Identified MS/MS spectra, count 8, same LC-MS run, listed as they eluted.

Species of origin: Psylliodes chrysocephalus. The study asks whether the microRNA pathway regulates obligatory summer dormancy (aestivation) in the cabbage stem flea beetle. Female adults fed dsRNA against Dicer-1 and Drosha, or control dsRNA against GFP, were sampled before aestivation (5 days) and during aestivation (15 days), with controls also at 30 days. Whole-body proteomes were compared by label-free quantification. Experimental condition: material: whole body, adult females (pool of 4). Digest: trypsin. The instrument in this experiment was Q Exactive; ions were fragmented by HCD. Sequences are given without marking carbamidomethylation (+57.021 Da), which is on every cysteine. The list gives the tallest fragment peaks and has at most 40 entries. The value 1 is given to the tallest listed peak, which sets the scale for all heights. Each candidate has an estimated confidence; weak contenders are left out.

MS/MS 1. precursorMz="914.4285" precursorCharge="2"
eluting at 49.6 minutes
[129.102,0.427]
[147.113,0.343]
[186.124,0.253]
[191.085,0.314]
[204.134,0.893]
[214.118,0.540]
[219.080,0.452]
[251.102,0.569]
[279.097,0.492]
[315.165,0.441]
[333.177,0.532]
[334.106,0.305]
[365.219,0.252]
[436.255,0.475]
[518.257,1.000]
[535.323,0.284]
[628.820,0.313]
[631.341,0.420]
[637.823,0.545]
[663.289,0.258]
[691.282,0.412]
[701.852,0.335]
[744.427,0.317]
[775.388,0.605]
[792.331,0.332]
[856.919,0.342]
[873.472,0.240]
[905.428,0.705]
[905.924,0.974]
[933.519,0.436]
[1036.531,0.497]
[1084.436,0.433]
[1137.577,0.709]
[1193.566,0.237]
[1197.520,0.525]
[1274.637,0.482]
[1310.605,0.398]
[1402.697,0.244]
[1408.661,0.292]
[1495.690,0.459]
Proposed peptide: DYFGAHTYELLGQEGK 99%
Matched intensity: 80% | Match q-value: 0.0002
Explained peaks:
[129.102,0.427] = y1-H2O
[147.113,0.343] = y1
[186.124,0.253] = y2-H2O
[191.085,0.314] = ?
[204.134,0.893] = y2
[214.118,0.540] = ?
[219.080,0.452] = ?
[251.102,0.569] = a2
[279.097,0.492] = b2
[315.165,0.441] = y3-H2O
[333.177,0.532] = y3
[334.106,0.305] = ?
[365.219,0.252] = ?
[436.255,0.475] = ?
[518.257,1.000] = y5
[535.323,0.284] = ?
[628.820,0.313] = y11-H2O^2
[631.341,0.420] = y6
[637.823,0.545] = y11^2
[663.289,0.258] = a6
[691.282,0.412] = b6
[701.852,0.335] = y13^2
[744.427,0.317] = y7
[775.388,0.605] = y14^2
[792.331,0.332] = b7
[856.919,0.342] = y15^2
[873.472,0.240] = y8
[905.428,0.705] = parent-H2O^2
[905.924,0.974] = parent-NH3^2
[933.519,0.436] = ?
[1036.531,0.497] = y9
[1084.436,0.433] = b9
[1137.577,0.709] = y10
[1193.566,0.237] = ?
[1197.520,0.525] = b10
[1274.637,0.482] = y11
[1310.605,0.398] = b11
[1402.697,0.244] = y13
[1408.661,0.292] = ?
[1495.690,0.459] = b13
Apparently also in the isolation window: M(+15.99)ADSGGTDDDDVVVAAFK, 2+, precursor 914.90. Ions: b2 219.080, b3 334.106, y3 365.219, y4 436.255, y5 535.323, y11 1193.566, y14 1408.661

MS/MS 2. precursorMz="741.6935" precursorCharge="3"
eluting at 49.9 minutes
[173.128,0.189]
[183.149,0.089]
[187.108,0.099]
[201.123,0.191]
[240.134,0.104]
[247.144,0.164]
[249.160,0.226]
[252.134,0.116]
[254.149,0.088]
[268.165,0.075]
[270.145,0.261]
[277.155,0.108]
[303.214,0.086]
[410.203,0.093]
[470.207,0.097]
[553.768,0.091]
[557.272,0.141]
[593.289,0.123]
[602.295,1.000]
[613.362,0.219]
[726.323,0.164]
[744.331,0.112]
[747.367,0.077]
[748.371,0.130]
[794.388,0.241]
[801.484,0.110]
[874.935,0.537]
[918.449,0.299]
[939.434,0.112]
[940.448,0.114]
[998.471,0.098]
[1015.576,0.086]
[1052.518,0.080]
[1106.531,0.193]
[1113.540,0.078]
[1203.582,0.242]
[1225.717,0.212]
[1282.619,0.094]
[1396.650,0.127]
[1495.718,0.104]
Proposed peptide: YLPLGSGCATPPNTPNICYK 90%
Matched intensity: 42% | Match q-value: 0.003
Explained peaks:
[173.128,0.189] = ?
[183.149,0.089] = ?
[187.108,0.099] = ?
[201.123,0.191] = ?
[240.134,0.104] = ?
[247.144,0.164] = ?
[249.160,0.226] = a2
[252.134,0.116] = int ATP-H2O
[254.149,0.088] = ?
[268.165,0.075] = int PLG
[270.145,0.261] = int ATP
[277.155,0.108] = b2
[303.214,0.086] = ?
[410.203,0.093] = int TPPN
[470.207,0.097] = y3
[553.768,0.091] = y9^2
[557.272,0.141] = ?
[593.289,0.123] = y10-H2O^2
[602.295,1.000] = y10^2
[613.362,0.219] = ?
[726.323,0.164] = ?
[744.331,0.112] = ?
[747.367,0.077] = ?
[748.371,0.130] = ?
[794.388,0.241] = y6
[801.484,0.110] = ?
[874.935,0.537] = ?
[918.449,0.299] = ?
[939.434,0.112] = ?
[940.448,0.114] = ?
[998.471,0.098] = ?
[1015.576,0.086] = ?
[1052.518,0.080] = ?
[1106.531,0.193] = y9
[1113.540,0.078] = ?
[1203.582,0.242] = y10
[1225.717,0.212] = ?
[1282.619,0.094] = ?
[1396.650,0.127] = ?
[1495.718,0.104] = ?
Apparently also in the isolation window: VTSVSPGVVNTEIFENMDRK, 3+, precursor 741.38. Ions: b2 201.123, y2 303.214, y7 939.434, y8 1052.518, y10 1282.619, y11 1396.650, y12 1495.718

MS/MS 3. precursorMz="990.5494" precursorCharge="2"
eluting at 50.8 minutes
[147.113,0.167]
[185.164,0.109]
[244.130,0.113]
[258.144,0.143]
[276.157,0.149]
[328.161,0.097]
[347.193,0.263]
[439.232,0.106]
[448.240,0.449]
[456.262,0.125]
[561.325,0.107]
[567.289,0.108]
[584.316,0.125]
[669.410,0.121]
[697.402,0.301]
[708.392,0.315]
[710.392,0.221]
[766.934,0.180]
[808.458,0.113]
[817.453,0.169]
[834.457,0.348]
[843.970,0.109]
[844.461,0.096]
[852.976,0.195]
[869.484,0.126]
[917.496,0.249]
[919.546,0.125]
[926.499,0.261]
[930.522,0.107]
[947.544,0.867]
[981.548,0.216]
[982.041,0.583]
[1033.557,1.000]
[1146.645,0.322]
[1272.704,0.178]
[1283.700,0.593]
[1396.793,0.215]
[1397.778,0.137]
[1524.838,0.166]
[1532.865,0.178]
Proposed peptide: KNNVQIHLPLDFITAEK 99%
Matched intensity: 95% | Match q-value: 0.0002
Explained peaks:
[147.113,0.167] = y1
[185.164,0.109] = ?
[244.130,0.113] = ?
[258.144,0.143] = y2-H2O
[276.157,0.149] = y2
[328.161,0.097] = int NNV
[347.193,0.263] = y3
[439.232,0.106] = b4-NH3
[448.240,0.449] = y4
[456.262,0.125] = b4
[561.325,0.107] = y5
[567.289,0.108] = b5-NH3
[584.316,0.125] = b5
[669.410,0.121] = ?
[697.402,0.301] = b6
[708.392,0.315] = y6
[710.392,0.221] = b12^2
[766.934,0.180] = b13^2
[808.458,0.113] = b14-H2O^2
[817.453,0.169] = b14^2
[834.457,0.348] = b7
[843.970,0.109] = b15-H2O^2
[844.461,0.096] = b15-NH3^2
[852.976,0.195] = b15^2
[869.484,0.126] = y15^2
[917.496,0.249] = b16^2
[919.546,0.125] = a8
[926.499,0.261] = y16^2
[930.522,0.107] = b8-NH3
[947.544,0.867] = b8
[981.548,0.216] = parent-H2O^2
[982.041,0.583] = parent-NH3^2
[1033.557,1.000] = y9
[1146.645,0.322] = y10
[1272.704,0.178] = b11
[1283.700,0.593] = y11
[1396.793,0.215] = y12
[1397.778,0.137] = ?
[1524.838,0.166] = y13
[1532.865,0.178] = b13

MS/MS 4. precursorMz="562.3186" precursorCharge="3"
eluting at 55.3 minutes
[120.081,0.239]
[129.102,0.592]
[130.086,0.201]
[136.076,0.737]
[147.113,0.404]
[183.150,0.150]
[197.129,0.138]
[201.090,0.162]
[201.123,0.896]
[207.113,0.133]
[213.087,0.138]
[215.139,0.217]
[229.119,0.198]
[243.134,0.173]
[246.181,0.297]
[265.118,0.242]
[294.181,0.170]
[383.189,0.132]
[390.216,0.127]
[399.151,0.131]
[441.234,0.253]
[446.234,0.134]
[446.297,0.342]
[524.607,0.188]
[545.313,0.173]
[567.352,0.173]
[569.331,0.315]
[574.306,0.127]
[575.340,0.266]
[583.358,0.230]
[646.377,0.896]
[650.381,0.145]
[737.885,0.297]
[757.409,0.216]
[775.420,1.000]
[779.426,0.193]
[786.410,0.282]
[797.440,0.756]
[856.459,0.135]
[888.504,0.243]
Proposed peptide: DIKPLTEIEAESLVK 99%
Matched intensity: 64% | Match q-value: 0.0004
Explained peaks:
[120.081,0.239] = ?
[129.102,0.592] = y1-H2O
[130.086,0.201] = y1-NH3
[136.076,0.737] = ?
[147.113,0.404] = y1
[183.150,0.150] = ?
[197.129,0.138] = ?
[201.090,0.162] = ?
[201.123,0.896] = a2
[207.113,0.133] = ?
[213.087,0.138] = ?
[215.139,0.217] = y4-NH3^2
[229.119,0.198] = b2
[243.134,0.173] = int EI
[246.181,0.297] = y2
[265.118,0.242] = ?
[294.181,0.170] = ?
[383.189,0.132] = ?
[390.216,0.127] = b7-H2O^2
[399.151,0.131] = ?
[441.234,0.253] = int PLTE
[446.234,0.134] = ?
[446.297,0.342] = y4
[524.607,0.188] = ?
[545.313,0.173] = ?
[567.352,0.173] = b5
[569.331,0.315] = ?
[574.306,0.127] = ?
[575.340,0.266] = y5
[583.358,0.230] = ?
[646.377,0.896] = y6
[650.381,0.145] = b6-H2O
[737.885,0.297] = ?
[757.409,0.216] = y7-H2O
[775.420,1.000] = y7
[779.426,0.193] = b7-H2O
[786.410,0.282] = ?
[797.440,0.756] = b7
[856.459,0.135] = ?
[888.504,0.243] = y8

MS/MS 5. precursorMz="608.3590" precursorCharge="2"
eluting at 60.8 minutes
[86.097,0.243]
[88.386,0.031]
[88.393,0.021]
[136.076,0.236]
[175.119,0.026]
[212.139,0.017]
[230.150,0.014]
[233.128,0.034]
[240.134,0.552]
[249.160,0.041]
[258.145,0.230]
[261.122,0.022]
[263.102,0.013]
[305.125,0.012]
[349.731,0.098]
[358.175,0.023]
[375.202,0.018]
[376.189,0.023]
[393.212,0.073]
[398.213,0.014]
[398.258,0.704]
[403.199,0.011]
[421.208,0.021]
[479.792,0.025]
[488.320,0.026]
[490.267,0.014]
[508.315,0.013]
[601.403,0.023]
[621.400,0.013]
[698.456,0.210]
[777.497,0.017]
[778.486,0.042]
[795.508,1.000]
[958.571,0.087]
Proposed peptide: GSLYPPLSLIR 99%
Matched intensity: 95% | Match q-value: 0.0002
Explained peaks:
[86.097,0.243] = Imm-L/I
[88.386,0.031] = ?
[88.393,0.021] = ?
[136.076,0.236] = Imm-Y
[175.119,0.026] = y1
[212.139,0.017] = ?
[230.150,0.014] = a3
[233.128,0.034] = int YP-CO
[240.134,0.552] = b3-H2O
[249.160,0.041] = ?
[258.145,0.230] = b3
[261.122,0.022] = int YP
[263.102,0.013] = ?
[305.125,0.012] = ?
[349.731,0.098] = y6^2
[358.175,0.023] = int YPP
[375.202,0.018] = ?
[376.189,0.023] = ?
[393.212,0.073] = a4
[398.213,0.014] = ?
[398.258,0.704] = y7^2
[403.199,0.011] = b4-H2O
[421.208,0.021] = b4
[479.792,0.025] = y8^2
[488.320,0.026] = y4
[490.267,0.014] = ?
[508.315,0.013] = int PPLSL
[601.403,0.023] = y5
[621.400,0.013] = int PPLSLI
[698.456,0.210] = y6
[777.497,0.017] = y7-H2O
[778.486,0.042] = y7-NH3
[795.508,1.000] = y7
[958.571,0.087] = y8

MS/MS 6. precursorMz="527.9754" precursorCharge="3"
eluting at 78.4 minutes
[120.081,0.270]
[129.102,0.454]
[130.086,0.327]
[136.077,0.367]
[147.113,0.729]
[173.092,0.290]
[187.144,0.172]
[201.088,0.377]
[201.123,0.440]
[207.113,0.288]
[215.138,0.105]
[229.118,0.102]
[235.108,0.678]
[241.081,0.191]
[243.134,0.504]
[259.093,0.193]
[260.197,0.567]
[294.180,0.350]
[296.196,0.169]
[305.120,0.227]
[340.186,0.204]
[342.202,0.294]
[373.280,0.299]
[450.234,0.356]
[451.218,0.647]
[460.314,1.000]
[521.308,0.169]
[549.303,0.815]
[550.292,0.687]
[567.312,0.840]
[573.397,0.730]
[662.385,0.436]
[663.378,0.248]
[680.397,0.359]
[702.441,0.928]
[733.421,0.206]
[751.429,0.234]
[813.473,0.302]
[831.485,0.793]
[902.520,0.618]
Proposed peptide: QPIEVLAEEISLLK 99%
Matched intensity: 85% | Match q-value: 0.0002
Explained peaks:
[120.081,0.270] = ?
[129.102,0.454] = y1-H2O
[130.086,0.327] = y1-NH3
[136.077,0.367] = ?
[147.113,0.729] = y1
[173.092,0.290] = int AE-CO
[187.144,0.172] = y3^2
[201.088,0.377] = int AE
[201.123,0.440] = int IS
[207.113,0.288] = ?
[215.138,0.105] = int IE-CO
[229.118,0.102] = int EV
[235.108,0.678] = ?
[241.081,0.191] = int EE-H2O
[243.134,0.504] = int IE
[259.093,0.193] = int EE
[260.197,0.567] = y2
[294.180,0.350] = ?
[296.196,0.169] = ?
[305.120,0.227] = ?
[340.186,0.204] = int PIE
[342.202,0.294] = int IEV
[373.280,0.299] = y3
[450.234,0.356] = b4-H2O
[451.218,0.647] = b4-NH3
[460.314,1.000] = y4
[521.308,0.169] = ?
[549.303,0.815] = b5-H2O
[550.292,0.687] = b5-NH3
[567.312,0.840] = b5
[573.397,0.730] = y5
[662.385,0.436] = b6-H2O
[663.378,0.248] = b6-NH3
[680.397,0.359] = b6
[702.441,0.928] = y6
[733.421,0.206] = b7-H2O
[751.429,0.234] = b7
[813.473,0.302] = y7-H2O
[831.485,0.793] = y7
[902.520,0.618] = y8

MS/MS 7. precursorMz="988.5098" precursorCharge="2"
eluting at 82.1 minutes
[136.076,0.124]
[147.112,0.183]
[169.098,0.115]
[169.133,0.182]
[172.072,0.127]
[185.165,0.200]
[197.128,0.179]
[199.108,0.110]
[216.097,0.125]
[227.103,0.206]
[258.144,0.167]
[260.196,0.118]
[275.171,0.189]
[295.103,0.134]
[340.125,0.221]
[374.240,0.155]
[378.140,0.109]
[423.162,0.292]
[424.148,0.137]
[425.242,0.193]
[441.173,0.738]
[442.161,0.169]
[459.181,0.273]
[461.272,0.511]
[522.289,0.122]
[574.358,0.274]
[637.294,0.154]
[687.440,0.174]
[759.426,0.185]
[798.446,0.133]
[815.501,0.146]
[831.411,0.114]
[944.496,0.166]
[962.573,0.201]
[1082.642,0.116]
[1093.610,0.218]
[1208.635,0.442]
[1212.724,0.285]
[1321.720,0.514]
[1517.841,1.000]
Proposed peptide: EGGNTPVLDMFQILSVQK 99%
Matched intensity: 74% | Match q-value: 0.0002
Explained peaks:
[136.076,0.124] = ?
[147.112,0.183] = y1
[169.098,0.115] = ?
[169.133,0.182] = int PV-CO
[172.072,0.127] = int GN
[185.165,0.200] = ?
[197.128,0.179] = int PV
[199.108,0.110] = int TP
[216.097,0.125] = a3
[227.103,0.206] = ?
[258.144,0.167] = y2-NH3
[260.196,0.118] = ?
[275.171,0.189] = y2
[295.103,0.134] = ?
[340.125,0.221] = b4-H2O
[374.240,0.155] = y3
[378.140,0.109] = ?
[423.162,0.292] = ?
[424.148,0.137] = ?
[425.242,0.193] = int PVLD
[441.173,0.738] = b5-H2O
[442.161,0.169] = b5-NH3
[459.181,0.273] = b5
[461.272,0.511] = y4
[522.289,0.122] = ?
[574.358,0.274] = y5
[637.294,0.154] = b7-H2O
[687.440,0.174] = y6
[759.426,0.185] = y13^2
[798.446,0.133] = ?
[815.501,0.146] = y7
[831.411,0.114] = ?
[944.496,0.166] = ?
[962.573,0.201] = y8
[1082.642,0.116] = ?
[1093.610,0.218] = y9
[1208.635,0.442] = y10
[1212.724,0.285] = ?
[1321.720,0.514] = y11
[1517.841,1.000] = y13

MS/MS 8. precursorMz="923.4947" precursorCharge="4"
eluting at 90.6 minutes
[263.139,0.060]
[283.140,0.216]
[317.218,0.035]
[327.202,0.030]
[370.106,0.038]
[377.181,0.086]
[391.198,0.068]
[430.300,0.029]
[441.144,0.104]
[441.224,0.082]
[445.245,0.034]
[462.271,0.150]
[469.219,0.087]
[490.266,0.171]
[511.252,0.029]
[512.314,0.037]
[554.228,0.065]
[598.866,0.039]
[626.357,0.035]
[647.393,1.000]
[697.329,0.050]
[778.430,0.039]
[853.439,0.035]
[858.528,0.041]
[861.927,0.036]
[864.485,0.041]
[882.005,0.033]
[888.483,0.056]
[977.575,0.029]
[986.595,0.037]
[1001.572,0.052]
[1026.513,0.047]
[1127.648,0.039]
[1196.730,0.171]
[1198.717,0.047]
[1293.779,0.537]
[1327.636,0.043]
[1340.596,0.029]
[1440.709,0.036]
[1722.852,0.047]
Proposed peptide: YVGGIPTSLINSGQQWDLPNAWPPLQDTIVLGLK 90%
Matched intensity: 73% | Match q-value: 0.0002
Explained peaks:
[263.139,0.060] = b2
[283.140,0.216] = int PNA
[317.218,0.035] = y3
[327.202,0.030] = int VGGI
[370.106,0.038] = ?
[377.181,0.086] = b4
[391.198,0.068] = ?
[430.300,0.029] = y4
[441.144,0.104] = ?
[441.224,0.082] = ?
[445.245,0.034] = ?
[462.271,0.150] = a5
[469.219,0.087] = int PNAW
[490.266,0.171] = b5
[511.252,0.029] = ?
[512.314,0.037] = ?
[554.228,0.065] = ?
[598.866,0.039] = y11^2
[626.357,0.035] = ?
[647.393,1.000] = y12^2
[697.329,0.050] = ?
[778.430,0.039] = ?
[853.439,0.035] = ?
[858.528,0.041] = y8
[861.927,0.036] = ?
[864.485,0.041] = ?
[882.005,0.033] = ?
[888.483,0.056] = b9
[977.575,0.029] = ?
[986.595,0.037] = y9
[1001.572,0.052] = b10
[1026.513,0.047] = ?
[1127.648,0.039] = ?
[1196.730,0.171] = y11
[1198.717,0.047] = ?
[1293.779,0.537] = y12
[1327.636,0.043] = ?
[1340.596,0.029] = ?
[1440.709,0.036] = ?
[1722.852,0.047] = ?